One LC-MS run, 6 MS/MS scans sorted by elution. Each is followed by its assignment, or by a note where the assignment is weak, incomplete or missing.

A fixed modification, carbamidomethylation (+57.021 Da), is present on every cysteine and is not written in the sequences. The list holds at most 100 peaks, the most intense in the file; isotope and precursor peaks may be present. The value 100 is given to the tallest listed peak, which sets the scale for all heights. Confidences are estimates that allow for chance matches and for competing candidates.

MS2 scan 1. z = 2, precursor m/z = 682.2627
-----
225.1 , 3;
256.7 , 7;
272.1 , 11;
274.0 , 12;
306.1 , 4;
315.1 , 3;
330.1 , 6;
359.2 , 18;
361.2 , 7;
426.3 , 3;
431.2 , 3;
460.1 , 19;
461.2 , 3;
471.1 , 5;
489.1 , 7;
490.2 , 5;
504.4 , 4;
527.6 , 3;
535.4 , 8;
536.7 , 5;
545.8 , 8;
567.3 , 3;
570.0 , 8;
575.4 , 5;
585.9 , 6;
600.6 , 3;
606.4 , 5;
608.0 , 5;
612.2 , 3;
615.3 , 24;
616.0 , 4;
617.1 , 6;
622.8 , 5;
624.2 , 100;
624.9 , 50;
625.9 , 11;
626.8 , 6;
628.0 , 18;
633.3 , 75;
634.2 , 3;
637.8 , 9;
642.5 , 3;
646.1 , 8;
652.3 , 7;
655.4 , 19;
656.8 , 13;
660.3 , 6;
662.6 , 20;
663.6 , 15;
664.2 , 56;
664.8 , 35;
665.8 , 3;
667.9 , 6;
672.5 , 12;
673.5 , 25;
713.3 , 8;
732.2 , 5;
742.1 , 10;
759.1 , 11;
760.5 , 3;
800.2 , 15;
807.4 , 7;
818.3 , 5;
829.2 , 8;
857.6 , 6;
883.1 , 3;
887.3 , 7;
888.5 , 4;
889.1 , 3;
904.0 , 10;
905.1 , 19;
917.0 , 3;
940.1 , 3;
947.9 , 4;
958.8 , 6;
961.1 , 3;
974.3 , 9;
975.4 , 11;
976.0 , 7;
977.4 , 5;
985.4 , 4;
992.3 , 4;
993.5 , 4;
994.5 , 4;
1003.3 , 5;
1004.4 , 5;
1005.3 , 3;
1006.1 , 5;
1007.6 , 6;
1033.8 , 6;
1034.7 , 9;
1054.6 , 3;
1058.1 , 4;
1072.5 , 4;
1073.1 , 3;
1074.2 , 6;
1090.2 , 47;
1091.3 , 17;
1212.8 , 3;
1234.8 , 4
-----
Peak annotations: y2 = 272.1, b2 = 274.0, y3 = 359.2, y4 = 460.1, y4 13C = 461.2, y10²⁺ = 545.8, precursor-H3PO4²⁺ = 633.3, y8-H3PO4 = 818.3, y7 = 829.2, b8 = 904.0, y9-H3PO4 = 905.1, y10-H3PO4 = 992.3, y9 = 1003.3, b10-H2O = 1074.2, y10 = 1090.2
Best hit: LCSSSS[+79.9663]SDTSPR (favoured, 65%); else LCSSSSS[+79.9663]DTSPR (outside chance, 25%); else LCSSS[+79.9663]SSDTSPR (outside chance, 5%)
Positional isomers that this scan does not fully resolve.

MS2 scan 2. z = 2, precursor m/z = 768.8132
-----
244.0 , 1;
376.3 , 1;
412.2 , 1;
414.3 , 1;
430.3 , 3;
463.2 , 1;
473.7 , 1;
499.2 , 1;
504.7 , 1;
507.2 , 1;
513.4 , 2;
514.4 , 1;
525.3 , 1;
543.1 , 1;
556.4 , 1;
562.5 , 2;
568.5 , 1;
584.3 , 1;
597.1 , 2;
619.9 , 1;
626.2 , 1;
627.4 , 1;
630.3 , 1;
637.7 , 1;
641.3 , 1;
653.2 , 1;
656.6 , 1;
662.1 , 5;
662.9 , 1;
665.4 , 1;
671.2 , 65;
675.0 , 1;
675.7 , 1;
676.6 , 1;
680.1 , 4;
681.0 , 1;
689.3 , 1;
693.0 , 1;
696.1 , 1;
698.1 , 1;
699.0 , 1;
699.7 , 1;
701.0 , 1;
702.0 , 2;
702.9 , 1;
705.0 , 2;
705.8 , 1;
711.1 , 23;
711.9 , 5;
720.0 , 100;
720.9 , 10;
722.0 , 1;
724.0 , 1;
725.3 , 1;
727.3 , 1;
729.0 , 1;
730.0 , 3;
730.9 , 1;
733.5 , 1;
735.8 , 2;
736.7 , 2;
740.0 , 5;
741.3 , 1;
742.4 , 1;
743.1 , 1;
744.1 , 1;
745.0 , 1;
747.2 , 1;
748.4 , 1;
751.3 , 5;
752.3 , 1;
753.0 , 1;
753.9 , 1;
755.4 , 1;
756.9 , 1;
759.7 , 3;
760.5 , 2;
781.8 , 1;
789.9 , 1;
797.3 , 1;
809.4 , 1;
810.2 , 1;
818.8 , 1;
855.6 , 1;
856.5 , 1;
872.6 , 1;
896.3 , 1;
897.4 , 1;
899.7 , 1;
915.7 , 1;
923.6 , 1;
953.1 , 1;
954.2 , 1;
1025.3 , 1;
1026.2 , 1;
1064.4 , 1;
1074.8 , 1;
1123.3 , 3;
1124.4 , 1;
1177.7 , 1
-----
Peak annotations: y9-H3PO4²⁺ = 513.4, y9²⁺ = 562.5, precursor-H3PO4²⁺ = 720.0, precursor-H2O²⁺ = 759.7, y9 = 1123.3, y9 13C = 1124.4
Best hit: GLQDGLRSS[+79.9663]S[+79.9663]NSR (outside chance, 10%); else GLQDGLRS[+79.9663]S[+79.9663]SNSR (outside chance, 10%); else GLQDGLRS[+79.9663]SSNS[+79.9663]R (outside chance, 10%); else GLQDGLRS[+79.9663]SS[+79.9663]NSR (outside chance, 10%)
Positional isomers that this scan does not fully resolve.

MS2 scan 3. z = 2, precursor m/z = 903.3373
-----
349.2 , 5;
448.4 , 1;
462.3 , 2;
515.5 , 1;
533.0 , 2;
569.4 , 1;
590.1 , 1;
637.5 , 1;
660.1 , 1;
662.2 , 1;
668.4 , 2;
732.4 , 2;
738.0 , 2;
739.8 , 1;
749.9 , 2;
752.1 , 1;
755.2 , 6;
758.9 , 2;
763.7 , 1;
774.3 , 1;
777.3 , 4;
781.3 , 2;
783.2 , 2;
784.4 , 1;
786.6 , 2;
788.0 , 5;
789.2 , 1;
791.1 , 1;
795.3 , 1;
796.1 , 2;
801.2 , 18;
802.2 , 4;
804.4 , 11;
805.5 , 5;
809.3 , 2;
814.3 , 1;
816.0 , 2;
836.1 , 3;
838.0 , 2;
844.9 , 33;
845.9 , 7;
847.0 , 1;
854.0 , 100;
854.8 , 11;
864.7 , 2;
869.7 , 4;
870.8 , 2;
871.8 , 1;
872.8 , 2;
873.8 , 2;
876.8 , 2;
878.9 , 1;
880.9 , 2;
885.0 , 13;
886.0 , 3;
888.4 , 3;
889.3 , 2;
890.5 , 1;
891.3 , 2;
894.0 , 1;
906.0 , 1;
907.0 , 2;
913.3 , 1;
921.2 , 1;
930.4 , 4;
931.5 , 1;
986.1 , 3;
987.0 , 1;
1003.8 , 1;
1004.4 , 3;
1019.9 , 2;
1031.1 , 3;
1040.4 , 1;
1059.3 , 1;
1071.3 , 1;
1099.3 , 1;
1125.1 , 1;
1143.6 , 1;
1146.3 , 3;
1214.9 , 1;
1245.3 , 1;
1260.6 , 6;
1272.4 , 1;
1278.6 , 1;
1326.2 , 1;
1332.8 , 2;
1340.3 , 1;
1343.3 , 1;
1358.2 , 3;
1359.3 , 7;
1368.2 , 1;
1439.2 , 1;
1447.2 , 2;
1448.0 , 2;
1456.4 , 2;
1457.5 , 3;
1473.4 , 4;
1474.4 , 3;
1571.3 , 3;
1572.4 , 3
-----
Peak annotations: y3 = 349.2, y7-NH3 = 732.4, y14-H3PO4²⁺ = 755.2, y14²⁺ = 804.4, y15-H2O²⁺ = 844.9, y10 = 1146.3, b12-H3PO4 = 1260.6, b12 = 1358.2, b13 = 1457.5
Best hit: VVCDADDS[+79.9663]DSDVVSDK (favoured, 75%); else VVCDADDSDS[+79.9663]DVVSDK (outside chance, 15%)
Positional isomers that this scan does not fully resolve.

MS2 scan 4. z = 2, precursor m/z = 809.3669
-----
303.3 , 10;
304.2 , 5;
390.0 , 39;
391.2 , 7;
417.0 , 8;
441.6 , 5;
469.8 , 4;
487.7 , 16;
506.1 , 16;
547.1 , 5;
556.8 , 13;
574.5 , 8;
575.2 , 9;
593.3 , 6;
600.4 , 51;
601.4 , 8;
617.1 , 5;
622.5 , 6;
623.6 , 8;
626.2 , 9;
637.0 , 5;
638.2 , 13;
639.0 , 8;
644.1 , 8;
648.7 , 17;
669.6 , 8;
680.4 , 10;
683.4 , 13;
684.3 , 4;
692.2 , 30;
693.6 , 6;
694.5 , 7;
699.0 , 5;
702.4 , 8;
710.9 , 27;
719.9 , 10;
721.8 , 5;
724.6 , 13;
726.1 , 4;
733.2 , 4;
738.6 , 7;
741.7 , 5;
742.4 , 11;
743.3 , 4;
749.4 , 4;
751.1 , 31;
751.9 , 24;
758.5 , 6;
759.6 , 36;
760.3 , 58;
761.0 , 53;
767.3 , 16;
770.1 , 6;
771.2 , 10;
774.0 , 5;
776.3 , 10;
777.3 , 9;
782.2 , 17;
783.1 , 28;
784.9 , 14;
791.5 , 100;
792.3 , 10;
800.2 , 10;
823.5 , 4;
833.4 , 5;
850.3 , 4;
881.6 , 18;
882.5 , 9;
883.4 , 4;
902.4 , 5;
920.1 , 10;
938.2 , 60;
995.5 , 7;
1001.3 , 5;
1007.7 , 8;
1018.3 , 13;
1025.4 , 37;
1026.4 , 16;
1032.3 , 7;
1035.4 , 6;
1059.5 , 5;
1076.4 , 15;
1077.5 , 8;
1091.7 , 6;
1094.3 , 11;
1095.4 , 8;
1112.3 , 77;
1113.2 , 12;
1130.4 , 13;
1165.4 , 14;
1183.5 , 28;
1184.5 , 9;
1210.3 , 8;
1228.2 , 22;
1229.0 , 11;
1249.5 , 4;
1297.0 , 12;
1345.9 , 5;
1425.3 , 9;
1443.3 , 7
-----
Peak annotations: y2 = 303.3, y3 = 390.0, y3 13C = 391.2, b4-H2O = 417.0, y8²⁺ = 469.8, b5 = 506.1, y10²⁺ = 556.8, b6-H2O = 575.2, b6 = 593.3, y5 = 600.4, y5 13C = 601.4, y12²⁺ = 648.7, b7 = 680.4, y13²⁺ = 692.2, precursor-H3PO4²⁺ = 760.3, y6 = 767.3, precursor-H2O²⁺ = 800.2, b9-H2O = 833.4, y8 = 938.2, b10-NH3 = 1001.3, b10 = 1018.3, y9 = 1025.4, y9 13C = 1026.4, y10 = 1112.3, y10 13C = 1113.2, b12-H3PO4 = 1130.4, y11-H2O = 1165.4, y11 = 1183.5, y11 13C = 1184.5, b12 = 1228.2
Best hit: SFSLASSGNS[+79.9663]PISQR (secure, 99%)

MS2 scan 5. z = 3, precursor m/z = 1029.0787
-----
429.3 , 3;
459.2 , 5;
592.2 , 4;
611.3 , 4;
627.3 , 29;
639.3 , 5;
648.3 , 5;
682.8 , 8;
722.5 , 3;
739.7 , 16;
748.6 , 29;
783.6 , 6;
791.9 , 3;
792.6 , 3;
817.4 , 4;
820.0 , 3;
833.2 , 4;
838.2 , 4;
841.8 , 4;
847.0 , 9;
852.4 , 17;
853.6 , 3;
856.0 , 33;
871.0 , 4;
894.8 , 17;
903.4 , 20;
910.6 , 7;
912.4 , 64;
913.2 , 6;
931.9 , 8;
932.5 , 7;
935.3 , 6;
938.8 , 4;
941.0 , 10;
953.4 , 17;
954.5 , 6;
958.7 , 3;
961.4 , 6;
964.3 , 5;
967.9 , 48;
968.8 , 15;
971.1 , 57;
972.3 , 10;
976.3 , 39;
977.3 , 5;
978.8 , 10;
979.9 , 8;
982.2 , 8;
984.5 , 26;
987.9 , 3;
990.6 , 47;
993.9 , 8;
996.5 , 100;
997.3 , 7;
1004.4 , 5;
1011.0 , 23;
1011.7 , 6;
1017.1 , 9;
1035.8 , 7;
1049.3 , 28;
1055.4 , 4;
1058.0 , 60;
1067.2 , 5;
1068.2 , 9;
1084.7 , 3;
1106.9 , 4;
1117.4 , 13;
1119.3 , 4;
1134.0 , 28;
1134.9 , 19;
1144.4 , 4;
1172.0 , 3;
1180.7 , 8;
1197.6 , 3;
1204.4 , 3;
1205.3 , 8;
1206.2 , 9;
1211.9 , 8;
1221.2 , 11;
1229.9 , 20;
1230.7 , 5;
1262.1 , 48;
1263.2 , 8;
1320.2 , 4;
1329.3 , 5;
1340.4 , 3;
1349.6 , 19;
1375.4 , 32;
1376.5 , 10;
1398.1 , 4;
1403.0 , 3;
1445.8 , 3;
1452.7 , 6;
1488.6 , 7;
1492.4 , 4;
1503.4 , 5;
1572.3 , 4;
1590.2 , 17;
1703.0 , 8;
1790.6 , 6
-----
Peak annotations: b6 = 627.3, b13²⁺ = 648.3, b15-NH3²⁺ or b15-H2O²⁺ = 739.7, b15²⁺ = 748.6, b16²⁺ = 791.9, b17-H2O²⁺ = 847.0, b8 = 852.4, b17²⁺ = 856.0, b18-H2O²⁺ = 903.4, b18²⁺ = 912.4, b19²⁺ = 941.0, b9 = 953.4, b9 13C = 954.5, b20-NH3²⁺ or b20-H2O²⁺ = 967.9, y8 = 971.1, b20²⁺ = 976.3, precursor-H3PO4³⁺ = 996.5, b21-H2O²⁺ or b21-NH3²⁺ = 1049.3, b21²⁺ = 1058.0, y9 = 1134.0, y9 13C = 1134.9, y10 = 1205.3, y11 = 1262.1, y11 13C = 1263.2, b26²⁺ = 1349.6, y12 = 1375.4, y12 13C = 1376.5, y14-H3PO4 = 1492.4, y13 = 1503.4, y16 = 1790.6
Best hit: KADNPTPQTPGTSSLSQLGAYGDS[+79.9663]EDSDS[+79.9663] (uncertain, 55%); else KADNPTPQTPGTSSLSQLGAYGDS[+79.9663]EDS[+79.9663]DS (uncertain, 40%)
Positional isomers that this scan does not fully resolve.

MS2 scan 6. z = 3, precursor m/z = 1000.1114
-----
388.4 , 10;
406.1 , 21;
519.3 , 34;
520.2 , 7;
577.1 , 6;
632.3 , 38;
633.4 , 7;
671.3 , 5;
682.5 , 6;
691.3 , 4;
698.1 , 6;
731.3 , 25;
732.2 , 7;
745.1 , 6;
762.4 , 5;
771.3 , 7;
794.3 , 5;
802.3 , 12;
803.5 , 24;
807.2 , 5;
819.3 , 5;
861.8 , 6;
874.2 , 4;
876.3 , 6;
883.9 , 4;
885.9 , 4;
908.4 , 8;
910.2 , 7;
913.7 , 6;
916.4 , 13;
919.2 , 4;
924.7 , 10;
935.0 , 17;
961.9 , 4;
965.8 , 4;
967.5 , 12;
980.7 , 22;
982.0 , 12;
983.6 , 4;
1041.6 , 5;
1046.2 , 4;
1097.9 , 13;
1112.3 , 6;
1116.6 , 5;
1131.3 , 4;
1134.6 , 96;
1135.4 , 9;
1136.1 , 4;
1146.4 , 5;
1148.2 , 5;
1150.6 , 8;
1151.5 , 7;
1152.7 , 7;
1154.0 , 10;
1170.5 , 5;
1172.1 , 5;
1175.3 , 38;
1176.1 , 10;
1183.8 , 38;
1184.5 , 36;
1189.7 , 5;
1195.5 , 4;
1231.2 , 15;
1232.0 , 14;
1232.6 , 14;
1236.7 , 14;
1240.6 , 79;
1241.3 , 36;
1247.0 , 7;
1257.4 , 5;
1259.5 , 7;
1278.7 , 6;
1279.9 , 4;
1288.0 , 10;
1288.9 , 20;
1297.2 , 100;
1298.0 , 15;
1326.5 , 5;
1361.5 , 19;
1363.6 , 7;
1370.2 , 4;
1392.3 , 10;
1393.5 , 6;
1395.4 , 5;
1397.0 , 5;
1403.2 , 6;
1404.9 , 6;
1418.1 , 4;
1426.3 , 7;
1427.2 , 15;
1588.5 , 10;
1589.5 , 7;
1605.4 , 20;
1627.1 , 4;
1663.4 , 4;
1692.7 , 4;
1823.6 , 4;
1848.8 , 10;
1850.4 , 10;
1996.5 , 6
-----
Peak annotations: y3 = 406.1, y4 = 519.3, y4 13C = 520.2, y5 = 632.3, y5 13C = 633.4, y6 = 731.3, y6 13C = 732.2, y7 = 802.3, b14²⁺ = 803.5, b8 = 807.2, y8 = 916.4, b17²⁺ = 924.7, y17²⁺ = 935.0, b9 = 967.5, b10-H2O = 1112.3, b21²⁺ = 1134.6, y10 = 1150.6, y10 13C = 1151.5, y20²⁺ = 1154.0, b22-H2O²⁺ = 1175.3, b22²⁺ = 1183.8, b23-H2O²⁺ or b23-NH3²⁺ = 1232.0, b23²⁺ = 1240.6, b24-H2O²⁺ = 1288.0, b24²⁺ = 1297.2, y24²⁺ = 1370.2, b12 = 1392.3, y13 = 1393.5, b14 = 1605.4, b17 = 1848.8
Best hit: TASPDGYDCYFDNVGGEFSNAVILQMK (secure, 99%)

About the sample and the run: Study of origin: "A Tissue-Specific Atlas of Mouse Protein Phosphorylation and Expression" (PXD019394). This sample is of Mus musculus origin. Conditions of this sample: run type: fraction series; material: testis; extract: phosphopeptides, SCX-IMAC enrichment; fraction: 5. The digest was prepared with trypsin. Instrument: LTQ Orbitrap (fragmentation by CID). The fragment scans are low resolution (about ±0.5 m/z).